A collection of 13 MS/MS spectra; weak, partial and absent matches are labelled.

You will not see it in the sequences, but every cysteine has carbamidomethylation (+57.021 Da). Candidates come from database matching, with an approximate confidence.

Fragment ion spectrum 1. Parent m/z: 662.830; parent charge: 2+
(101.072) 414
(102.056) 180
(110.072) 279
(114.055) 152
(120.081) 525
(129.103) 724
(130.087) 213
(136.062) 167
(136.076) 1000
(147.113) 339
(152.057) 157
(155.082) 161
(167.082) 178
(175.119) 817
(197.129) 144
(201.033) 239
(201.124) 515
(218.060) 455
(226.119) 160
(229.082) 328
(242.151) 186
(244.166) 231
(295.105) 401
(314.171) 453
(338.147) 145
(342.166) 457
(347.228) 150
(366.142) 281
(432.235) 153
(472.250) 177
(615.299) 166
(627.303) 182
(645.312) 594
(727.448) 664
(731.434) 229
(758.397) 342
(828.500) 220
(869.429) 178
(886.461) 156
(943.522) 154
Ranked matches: {"GCYDTPGLTIAR selected as M+1": 0.75}
Peak identities:
- imm. Y, 136.08
- y1, 175.12
- y7, 727.45
- b2, 218.06
- y8, 828.50
- y9, 943.52

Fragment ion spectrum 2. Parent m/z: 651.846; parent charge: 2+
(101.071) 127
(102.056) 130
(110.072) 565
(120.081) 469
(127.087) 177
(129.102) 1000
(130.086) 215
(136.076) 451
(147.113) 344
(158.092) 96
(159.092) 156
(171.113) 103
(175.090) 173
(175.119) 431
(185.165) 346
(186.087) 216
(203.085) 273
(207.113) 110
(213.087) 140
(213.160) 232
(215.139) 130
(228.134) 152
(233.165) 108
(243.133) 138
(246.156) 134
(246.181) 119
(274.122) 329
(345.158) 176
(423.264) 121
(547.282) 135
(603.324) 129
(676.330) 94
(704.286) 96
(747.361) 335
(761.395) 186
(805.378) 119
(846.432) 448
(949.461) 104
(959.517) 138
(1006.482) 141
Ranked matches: {"IVVWSGHTFEK": 0.90}
PTMs: none | From protein: Protein hir-1 (hir-1, Q7RZI0) | Position in protein: 155-165 | Protein's organism: Neurospora crassa | Residues whose order the peaks leave open: I1-V2, V3-W4, S5-E10
Peak identities:
- y1-H2O, 129.10
- imm. H, 110.07
- imm. F, 120.08
- a2, 185.17
- y1, 147.11
- b2, 213.16
- y1-NH3, 130.09
- b7-H2O, 761.40
- imm. W, 159.09
- imm. E, 102.06
- y7, 805.38

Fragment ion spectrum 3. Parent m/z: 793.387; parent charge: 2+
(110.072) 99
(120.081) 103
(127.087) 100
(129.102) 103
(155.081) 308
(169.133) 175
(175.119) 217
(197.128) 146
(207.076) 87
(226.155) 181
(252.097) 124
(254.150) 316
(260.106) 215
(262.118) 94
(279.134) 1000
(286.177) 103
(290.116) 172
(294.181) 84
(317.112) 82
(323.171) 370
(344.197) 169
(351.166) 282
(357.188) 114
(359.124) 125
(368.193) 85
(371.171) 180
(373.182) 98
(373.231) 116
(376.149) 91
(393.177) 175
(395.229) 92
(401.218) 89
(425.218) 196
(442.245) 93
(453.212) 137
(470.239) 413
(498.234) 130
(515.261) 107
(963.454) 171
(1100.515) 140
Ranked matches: {"VCIIHSLSMESPGR": 0.90}
PTMs: only the fixed ones | From protein: Rho GDP-dissociation inhibitor (rdi-1, Q7RVX7) | Position in protein: 62-75 | Protein's organism: Neurospora crassa | Residues whose order the peaks leave open: V1-C2, S6-G13
Peak identities:
- y1, 175.12
- b2, 260.11
- y9, 963.45
- y10, 1100.52
- imm. H, 110.07

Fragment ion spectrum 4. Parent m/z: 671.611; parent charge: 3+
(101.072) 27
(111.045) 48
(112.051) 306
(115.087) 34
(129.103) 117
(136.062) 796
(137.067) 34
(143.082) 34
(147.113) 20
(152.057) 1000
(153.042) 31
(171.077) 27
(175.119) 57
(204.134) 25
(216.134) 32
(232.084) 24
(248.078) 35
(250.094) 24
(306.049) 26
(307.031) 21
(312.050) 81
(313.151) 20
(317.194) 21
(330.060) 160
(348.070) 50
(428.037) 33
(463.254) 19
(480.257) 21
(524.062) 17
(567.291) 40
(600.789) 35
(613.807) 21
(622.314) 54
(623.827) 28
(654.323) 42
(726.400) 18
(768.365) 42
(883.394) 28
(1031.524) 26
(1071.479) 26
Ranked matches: {"AAS[Phospho]TSQSTQSTDNSSYAAR": 0.20, "AASTSQS[Phospho]TQSTDNSSYAAR": 0.20, "AASTS[Phospho]QSTQSTDNSSYAAR": 0.15, "AAST[Phospho]SQSTQSTDNSSYAAR": 0.15}
Peak identities for the first candidate:
- y1, 175.12
- y7, 768.37
- y6, 654.32
- y5, 567.29
- b2, 143.08
- a2, 115.09
- y8, 883.39
- imm. Q, 101.07
- y10, 1071.48
- y4, 480.26
- y3, 317.19
- b4-H3PO4, 313.15

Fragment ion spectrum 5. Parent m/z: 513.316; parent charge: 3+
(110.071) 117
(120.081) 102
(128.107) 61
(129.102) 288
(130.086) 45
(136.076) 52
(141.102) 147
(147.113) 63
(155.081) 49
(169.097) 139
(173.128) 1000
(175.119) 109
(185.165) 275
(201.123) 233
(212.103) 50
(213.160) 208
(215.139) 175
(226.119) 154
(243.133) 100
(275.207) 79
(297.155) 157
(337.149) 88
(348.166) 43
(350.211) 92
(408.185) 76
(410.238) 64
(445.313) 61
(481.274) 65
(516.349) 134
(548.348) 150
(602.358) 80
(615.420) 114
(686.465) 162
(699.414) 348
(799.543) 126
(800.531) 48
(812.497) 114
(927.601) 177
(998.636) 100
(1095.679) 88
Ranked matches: {"SIIEPAGALAVAGLKK": 0.99}
PTMs: none | From protein: Threonine dehydratase (NCU02450, V5IKK2) | Position in protein: 346-361 | Protein's organism: Neurospora crassa | Residues whose order the peaks leave open: S1-I2, I3-E4, G7-A8, G13-L14
Peak identities:
- a2, 173.13
- y1-H2O, 129.10
- b2, 201.12
- y10, 927.60
- int(IE-CO), 215.14
- y7, 686.47
- int(PAGA), 297.16
- int(PAG), 226.12
- y12²⁺, 548.35
- int(PA-CO), 141.10
- int(PA), 169.10
- y5, 516.35
- y8, 799.54
- y6, 615.42
- int(IE), 243.13
- y11, 998.64
- y12, 1095.68
- y2, 275.21
- int(PAGALA), 481.27
- int(PAGAL), 410.24
- y1, 147.11
- y4, 445.31
- y1-NH3, 130.09

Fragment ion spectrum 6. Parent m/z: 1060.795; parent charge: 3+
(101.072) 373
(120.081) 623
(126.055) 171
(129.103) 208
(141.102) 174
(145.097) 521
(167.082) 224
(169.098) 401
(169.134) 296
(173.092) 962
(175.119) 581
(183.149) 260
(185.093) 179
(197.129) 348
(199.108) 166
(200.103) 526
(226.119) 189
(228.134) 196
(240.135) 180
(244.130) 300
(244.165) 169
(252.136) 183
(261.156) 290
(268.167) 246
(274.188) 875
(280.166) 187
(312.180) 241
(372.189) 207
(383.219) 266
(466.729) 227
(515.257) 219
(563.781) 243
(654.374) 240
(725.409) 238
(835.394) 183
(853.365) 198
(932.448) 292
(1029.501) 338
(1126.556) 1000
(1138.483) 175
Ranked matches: {"AGSS[Phospho]PEMIDADDADLGAINMPPPPGYEDVR": 0.50, "AGS[Phospho]SPEMIDADDADLGAINMPPPPGYEDVR": 0.10}
Peak identities for the first candidate:
- y10, 1126.56
- y2, 274.19
- y1, 175.12
- a2, 101.07
- y9, 1029.50
- y8, 932.45
- y10²⁺, 563.78
- y8²⁺, 466.73
- y9²⁺, 515.26
- y3-NH3, 372.19
- int(PPG), 252.14
- y7, 835.39

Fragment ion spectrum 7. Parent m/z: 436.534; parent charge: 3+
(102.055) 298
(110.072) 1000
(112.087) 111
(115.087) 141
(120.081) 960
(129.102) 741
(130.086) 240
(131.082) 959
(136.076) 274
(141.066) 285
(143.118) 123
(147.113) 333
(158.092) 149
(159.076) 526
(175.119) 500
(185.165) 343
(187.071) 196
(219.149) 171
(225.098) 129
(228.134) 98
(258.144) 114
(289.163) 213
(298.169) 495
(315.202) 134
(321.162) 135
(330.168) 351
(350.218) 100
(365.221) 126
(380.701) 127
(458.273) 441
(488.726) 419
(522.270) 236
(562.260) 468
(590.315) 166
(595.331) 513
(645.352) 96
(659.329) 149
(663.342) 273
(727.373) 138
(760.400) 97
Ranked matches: {"SADGSYHSNLEK": 0.90}
PTMs: none | From protein: Translation initiation factor 4E (NCU03717, Q7S7Y2) | Position in protein: 65-76 | Protein's organism: Neurospora crassa | Residues whose order the peaks leave open: S1-A2, D3-Y6, S8-E11
Peak identities:
- imm. H, 110.07
- a2, 131.08
- y1-H2O, 129.10
- b2, 159.08
- y1, 147.11
- imm. E, 102.06
- b2-H2O, 141.07
- imm. Y, 136.08
- y1-NH3, 130.09
- y5, 590.32
- y6, 727.37
- y2-H2O, 258.14

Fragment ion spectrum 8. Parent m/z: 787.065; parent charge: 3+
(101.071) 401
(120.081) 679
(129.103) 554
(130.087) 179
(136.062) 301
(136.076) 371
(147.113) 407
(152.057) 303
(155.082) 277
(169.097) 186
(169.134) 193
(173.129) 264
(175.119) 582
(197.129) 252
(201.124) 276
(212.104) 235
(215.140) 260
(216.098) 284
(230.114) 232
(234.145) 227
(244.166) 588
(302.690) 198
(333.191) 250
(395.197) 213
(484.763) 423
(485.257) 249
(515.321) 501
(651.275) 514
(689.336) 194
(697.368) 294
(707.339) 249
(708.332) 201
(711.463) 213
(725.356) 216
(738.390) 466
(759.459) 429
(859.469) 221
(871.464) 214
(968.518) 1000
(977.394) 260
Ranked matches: {"LSQS[Phospho]PSVESIIAVPGNGGTAGLPK": 0.50, "LSQSPS[Phospho]VESIIAVPGNGGTAGLPK": 0.05}
Peak identities for the first candidate:
- y11, 968.52
- y2, 244.17
- y1-H2O, 129.10
- y11²⁺, 484.76
- y1, 147.11
- imm. Q, 101.07
- int(GGT), 216.10
- b2, 201.12
- a2, 173.13
- b9-H2O, 977.39
- int(GTA-H2O), 212.10
- int(GTA), 230.11
- y10, 871.46
- y1-NH3, 130.09

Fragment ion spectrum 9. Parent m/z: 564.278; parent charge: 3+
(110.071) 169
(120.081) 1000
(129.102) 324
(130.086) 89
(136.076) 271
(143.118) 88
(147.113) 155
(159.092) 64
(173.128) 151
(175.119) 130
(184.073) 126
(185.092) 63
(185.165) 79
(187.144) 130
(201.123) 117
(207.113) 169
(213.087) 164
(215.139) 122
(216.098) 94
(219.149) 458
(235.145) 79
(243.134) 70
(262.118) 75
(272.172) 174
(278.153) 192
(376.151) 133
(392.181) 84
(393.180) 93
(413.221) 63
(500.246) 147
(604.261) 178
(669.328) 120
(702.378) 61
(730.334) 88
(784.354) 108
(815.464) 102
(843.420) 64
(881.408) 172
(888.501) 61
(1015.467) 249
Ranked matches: {"LSFNTIGDLTEHSEK": 0.90}
PTMs: none | From protein: Nucleolar GTP-binding protein 2 (nog-2, Q7SHR8) | Position in protein: 154-168 | Protein's organism: Neurospora crassa | Residues whose order the peaks leave open: L1-S2, F3-I6, G7-D8, T10-E11, H12-E14
Peak identities:
- imm. F, 120.08
- y1-H2O, 129.10
- y9, 1015.47
- imm. H, 110.07
- y1, 147.11
- a2, 173.13
- y4, 500.25
- b2, 201.12
- y1-NH3, 130.09
- y6, 730.33
- y7, 843.42

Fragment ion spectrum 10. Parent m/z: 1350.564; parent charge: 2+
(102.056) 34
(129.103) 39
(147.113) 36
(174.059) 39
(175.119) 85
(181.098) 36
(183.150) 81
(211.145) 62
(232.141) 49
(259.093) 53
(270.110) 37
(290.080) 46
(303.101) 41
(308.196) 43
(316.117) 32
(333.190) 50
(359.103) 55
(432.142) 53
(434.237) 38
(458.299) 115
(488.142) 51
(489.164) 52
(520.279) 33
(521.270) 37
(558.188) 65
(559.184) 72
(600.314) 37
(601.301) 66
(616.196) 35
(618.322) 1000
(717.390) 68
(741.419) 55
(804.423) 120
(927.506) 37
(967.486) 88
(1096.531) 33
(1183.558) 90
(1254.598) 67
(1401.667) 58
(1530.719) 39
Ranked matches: {"CES[Phospho]EAGSQLQEFASEYSVPSTTGR": 0.90, "CESEAGS[Phospho]QLQEFASEYSVPSTTGR": 0.10}
PTMs: phosphorylation on S3 | From protein: Phosphatidylethanolamine N-methyltransferase (chol-1, Q7SAJ6) | Position in protein: 345-368 | Protein's organism: Neurospora crassa | Residues whose order the peaks leave open: C1-E2, S3-Q10
Peak identities for the first candidate:
- y6, 618.32
- y8, 804.42
- y11, 1183.56
- y9, 967.49
- y1, 175.12
- b5-H3PO4, 559.18
- y7, 717.39
- y12, 1254.60
- y6-NH3, 601.30
- y13, 1401.67
- b3-H3PO4, 359.10
- b4-H3PO4, 488.14
- y3, 333.19
- y2, 232.14
- b2, 290.08
- y14, 1530.72
- y4, 434.24
- y5, 521.27
- y6-H2O, 600.31
- imm. E, 102.06
- y10, 1096.53

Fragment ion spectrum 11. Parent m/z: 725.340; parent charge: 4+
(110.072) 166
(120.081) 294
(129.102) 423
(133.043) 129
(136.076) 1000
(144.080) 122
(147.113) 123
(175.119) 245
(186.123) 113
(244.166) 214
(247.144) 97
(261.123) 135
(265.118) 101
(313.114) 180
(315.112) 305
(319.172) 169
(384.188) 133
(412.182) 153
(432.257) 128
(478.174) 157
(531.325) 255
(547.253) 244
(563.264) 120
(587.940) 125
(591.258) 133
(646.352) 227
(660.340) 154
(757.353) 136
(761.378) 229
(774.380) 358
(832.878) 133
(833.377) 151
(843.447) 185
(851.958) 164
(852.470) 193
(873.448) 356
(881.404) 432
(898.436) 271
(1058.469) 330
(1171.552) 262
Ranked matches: {"KTDMAINVYTPGCYLLCHDDVIGSR": 0.90}
PTMs: only the fixed ones | From protein: uS12 prolyl 3,4-dihydroxylase (NCU00520, Q7SCL7) | Position in protein: 149-173 | Protein's organism: Neurospora crassa | Residues whose order the peaks leave open: K1-A5, Y9-T10, G12-L15, G23-S24
Peak identities:
- imm. Y, 136.08
- y15²⁺, 881.40
- b7, 774.38
- b8, 873.45
- y9, 1058.47
- int(PGC), 315.11
- y8, 898.44
- y10, 1171.55
- y5, 531.33
- y1, 175.12
- b5, 547.25
- y7, 761.38
- y6, 646.35
- y3, 319.17
- imm. H, 110.07
- int(PGCY), 478.17
- b6, 660.34
- y14²⁺ 13C, 833.38
- b7-NH3, 757.35
- y14²⁺, 832.88
- int(PGCYL), 591.26
- imm. C(cam), 133.04
- y4, 432.26
- y15³⁺, 587.94
- int(YT), 265.12

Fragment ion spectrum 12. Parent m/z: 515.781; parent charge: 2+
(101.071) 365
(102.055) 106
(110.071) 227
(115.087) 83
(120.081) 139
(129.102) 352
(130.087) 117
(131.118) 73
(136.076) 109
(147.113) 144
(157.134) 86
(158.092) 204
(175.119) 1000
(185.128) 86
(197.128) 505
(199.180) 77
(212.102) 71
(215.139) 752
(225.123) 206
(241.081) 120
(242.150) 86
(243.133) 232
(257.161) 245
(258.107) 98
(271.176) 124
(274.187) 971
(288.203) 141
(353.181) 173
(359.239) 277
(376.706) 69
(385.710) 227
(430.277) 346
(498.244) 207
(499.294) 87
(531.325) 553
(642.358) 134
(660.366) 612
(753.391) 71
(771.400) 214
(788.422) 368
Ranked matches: {"ELQETAALR": 0.99}
PTMs: none | From protein: Small ribosomal subunit protein bS1m (mrp51, A7UWX2) | Position in protein: 210-218 | Protein's organism: Neurospora crassa | Residues whose order the peaks leave open: E1-L2
Peak identities:
- y1, 175.12
- a2, 215.14
- y6, 660.37
- y5, 531.33
- y7, 788.42
- imm. Q, 101.07
- y4, 430.28
- y3, 359.24
- y5-H2O²⁺, 257.16
- b2, 243.13
- y7-H2O²⁺, 385.71
- y7-NH3, 771.40
- b2-H2O, 225.12
- y1-NH3, 158.09
- b3-H2O, 353.18
- y2, 288.20
- y6-H2O, 642.36
- y2-NH3, 271.18
- a1, 102.06
- int(QE), 258.11
- int(AL), 185.13
- int(AL-CO), 157.13
- int(LQ), 242.15

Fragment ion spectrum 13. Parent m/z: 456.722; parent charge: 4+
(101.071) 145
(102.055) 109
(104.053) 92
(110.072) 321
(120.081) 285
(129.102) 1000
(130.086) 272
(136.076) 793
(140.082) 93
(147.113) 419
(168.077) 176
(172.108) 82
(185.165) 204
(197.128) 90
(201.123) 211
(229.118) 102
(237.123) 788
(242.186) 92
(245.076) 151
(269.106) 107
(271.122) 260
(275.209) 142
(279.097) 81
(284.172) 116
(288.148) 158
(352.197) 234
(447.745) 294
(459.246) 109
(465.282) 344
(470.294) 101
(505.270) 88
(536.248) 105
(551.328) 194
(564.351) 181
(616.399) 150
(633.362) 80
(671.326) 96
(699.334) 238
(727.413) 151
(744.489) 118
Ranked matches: {"MRPGQEIDLTMHMHK": 0.90}
PTMs: none | From protein: DNA-directed RNA polymerases I and III subunit RPAC1 (NCU02533, Q7SHT0) | Position in protein: 220-234 | Protein's organism: Neurospora crassa | Residues whose order the peaks leave open: M1-R2, P3-E6, I7-M13
Peak identities:
- y1-H2O, 129.10
- y1, 147.11
- imm. H, 110.07
- y1-NH3, 130.09
- b2-NH3, 271.12
- b6, 699.33
- b2, 288.15
- imm. Q, 101.07
- y2, 284.17
- imm. E, 102.06
- a6, 671.33
- imm. M, 104.05

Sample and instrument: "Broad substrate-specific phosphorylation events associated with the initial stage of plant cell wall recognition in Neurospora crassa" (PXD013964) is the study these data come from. Species sampled: Neurospora crassa. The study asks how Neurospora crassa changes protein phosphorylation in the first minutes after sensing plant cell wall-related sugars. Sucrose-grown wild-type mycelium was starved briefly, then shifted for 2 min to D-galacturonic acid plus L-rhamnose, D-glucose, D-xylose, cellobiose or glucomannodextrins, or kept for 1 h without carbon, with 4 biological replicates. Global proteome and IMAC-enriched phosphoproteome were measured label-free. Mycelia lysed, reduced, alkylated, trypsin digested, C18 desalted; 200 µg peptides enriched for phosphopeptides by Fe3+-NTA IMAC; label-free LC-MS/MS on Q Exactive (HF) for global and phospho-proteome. Protease used: trypsin.